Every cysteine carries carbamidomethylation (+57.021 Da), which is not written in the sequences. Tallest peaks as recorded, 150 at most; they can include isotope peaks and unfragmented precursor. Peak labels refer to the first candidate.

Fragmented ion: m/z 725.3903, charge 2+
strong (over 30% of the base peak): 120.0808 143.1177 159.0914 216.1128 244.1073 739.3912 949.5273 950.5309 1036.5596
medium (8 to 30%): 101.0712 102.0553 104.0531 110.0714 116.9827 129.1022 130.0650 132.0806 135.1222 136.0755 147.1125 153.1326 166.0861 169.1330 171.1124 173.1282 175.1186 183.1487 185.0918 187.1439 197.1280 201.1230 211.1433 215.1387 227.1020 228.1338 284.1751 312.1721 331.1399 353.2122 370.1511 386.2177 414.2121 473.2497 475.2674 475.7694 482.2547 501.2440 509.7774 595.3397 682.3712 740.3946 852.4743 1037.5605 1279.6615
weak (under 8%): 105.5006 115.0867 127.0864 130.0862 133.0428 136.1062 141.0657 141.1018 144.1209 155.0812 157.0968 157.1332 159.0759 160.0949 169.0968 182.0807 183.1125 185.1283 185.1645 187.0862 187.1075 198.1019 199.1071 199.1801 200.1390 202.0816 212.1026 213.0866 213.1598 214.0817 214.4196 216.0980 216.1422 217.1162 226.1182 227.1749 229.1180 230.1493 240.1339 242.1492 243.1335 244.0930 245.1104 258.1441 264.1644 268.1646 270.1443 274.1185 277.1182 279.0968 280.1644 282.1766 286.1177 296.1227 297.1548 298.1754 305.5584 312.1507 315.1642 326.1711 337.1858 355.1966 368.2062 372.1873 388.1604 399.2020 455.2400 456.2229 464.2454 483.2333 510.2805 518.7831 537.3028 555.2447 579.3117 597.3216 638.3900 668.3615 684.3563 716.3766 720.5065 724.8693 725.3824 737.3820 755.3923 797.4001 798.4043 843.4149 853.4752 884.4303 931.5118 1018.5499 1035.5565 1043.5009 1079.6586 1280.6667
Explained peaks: 153.13 y1+, 282.18 y2+, 353.21 y3+, 482.25 y4+, 595.34 y5+, 682.37 y6+, 739.39 y7+, 852.47 y8+, 949.53 y9+, 475.27 y9++, 1036.56 y10+, 518.78 y10++, 1279.66 y12+, 171.11 b2+, 228.13 b3+, 414.21 b4+, 501.24 b5+, 135.12 y1-H2O+, 136.11 y1-NH3+, 264.16 y2-H2O+, 464.25 y4-H2O+, 931.51 y9-H2O+, 1018.55 y10-H2O+, 509.78 y10-H2O++, 483.23 b5-H2O+, 143.12 a2+, 200.14 a3+, 386.22 a4+, 473.25 a5+, 716.38 precursor-H2O++, 725.38 precursor++, 157.10 internal SP-CO, 173.13 internal SL-CO, 183.11 internal SL-H2O, 183.15 internal PL-CO, 185.09 internal SP, 201.12 internal SL, 211.14 internal PL, 215.14 internal LE-CO, 216.11 internal GW-CO, 240.13 internal LGS-H2O, 243.13 internal LE, 244.11 internal GW, 258.14 internal LGS, 268.16 internal PLG, 274.12 internal WS, 280.16 internal SPL-H2O, 298.18 internal SPL, 331.14 internal GWS, 355.20 internal SPLG, 597.32 internal PLGSLE, 102.06 immonium E, 159.09 immonium W, 144.12 a2+ iso1, 160.09 immonium W iso1, 216.14 internal LE-CO iso1, 217.12 internal GW-CO iso1, 245.11 internal GW iso1, 475.77 y9++ iso1, 510.28 y10-H2O++ iso1, 740.39 y7+ iso1, 853.48 y8+ iso1, 950.53 y9+ iso1, 1037.56 y10+ iso1, 1280.67 y12+ iso1
Possible sequences:
1) GIGWSPLGSLEAEK[Label:13C(6)], confident, 99%
Formula: C59[13C]6H102N16O21; Calculated monoisotopic mass: 1448.7607 Da; Precursor error: +3.7 ppm; From protein: Nebulin (Neb, A0A571BF58); Position in protein: 2416-2429; Taxon: Mus musculus; Order taken from the database: G1-I2

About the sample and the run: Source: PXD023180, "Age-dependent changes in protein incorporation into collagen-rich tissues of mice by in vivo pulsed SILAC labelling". Sampled organism(s): Mus musculus. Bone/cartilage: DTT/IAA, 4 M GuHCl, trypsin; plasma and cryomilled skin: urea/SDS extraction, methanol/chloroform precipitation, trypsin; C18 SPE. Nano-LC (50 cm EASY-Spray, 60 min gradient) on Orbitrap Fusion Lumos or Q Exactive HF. Experimental condition: treatment: pulsed SILAC heavy lysine diet. Digested with trypsin. MS/MS fragmentation: HCD.